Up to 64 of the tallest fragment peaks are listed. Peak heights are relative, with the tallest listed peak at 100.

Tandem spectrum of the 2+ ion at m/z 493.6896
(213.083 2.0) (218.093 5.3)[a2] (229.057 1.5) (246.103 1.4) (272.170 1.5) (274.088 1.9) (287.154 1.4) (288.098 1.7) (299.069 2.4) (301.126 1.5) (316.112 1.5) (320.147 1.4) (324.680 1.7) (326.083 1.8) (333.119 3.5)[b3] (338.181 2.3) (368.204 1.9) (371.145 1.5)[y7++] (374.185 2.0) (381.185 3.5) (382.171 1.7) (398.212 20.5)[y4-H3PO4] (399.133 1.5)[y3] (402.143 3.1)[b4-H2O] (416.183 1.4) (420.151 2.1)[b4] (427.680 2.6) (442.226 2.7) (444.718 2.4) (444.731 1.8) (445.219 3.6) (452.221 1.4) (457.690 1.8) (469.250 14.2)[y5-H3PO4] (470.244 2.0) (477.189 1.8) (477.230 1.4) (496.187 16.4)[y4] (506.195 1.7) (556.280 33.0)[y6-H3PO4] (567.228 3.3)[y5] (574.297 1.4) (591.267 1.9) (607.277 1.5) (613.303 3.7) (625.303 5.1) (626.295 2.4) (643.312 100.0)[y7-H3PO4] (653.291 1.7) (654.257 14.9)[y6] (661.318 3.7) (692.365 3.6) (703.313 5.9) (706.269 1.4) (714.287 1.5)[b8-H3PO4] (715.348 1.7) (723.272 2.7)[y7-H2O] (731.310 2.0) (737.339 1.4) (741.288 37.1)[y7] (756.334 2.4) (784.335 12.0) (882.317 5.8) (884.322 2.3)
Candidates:
1) NMSSAPGS[Phospho]R: 99%
Modified residues: phosphorylation on S8
Chemical formula: C34H60N13O17PS
Share of listed intensity explained: 69%
Bond coverage: 5 of 8
Source protein: Desmoplakin (DSP, P15924)
Location: 2818-2826
Observed mass: 985.365 Da
Specificity: one end was not made by the enzyme
Residues the ladder does not order: N1-M2, G7-R9

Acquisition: The sample material stems from Homo sapiens. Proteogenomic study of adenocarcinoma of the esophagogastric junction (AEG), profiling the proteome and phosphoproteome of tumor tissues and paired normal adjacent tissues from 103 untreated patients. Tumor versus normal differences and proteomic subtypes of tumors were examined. Peptides were generated by digestion with trypsin. Instrument: autoflex.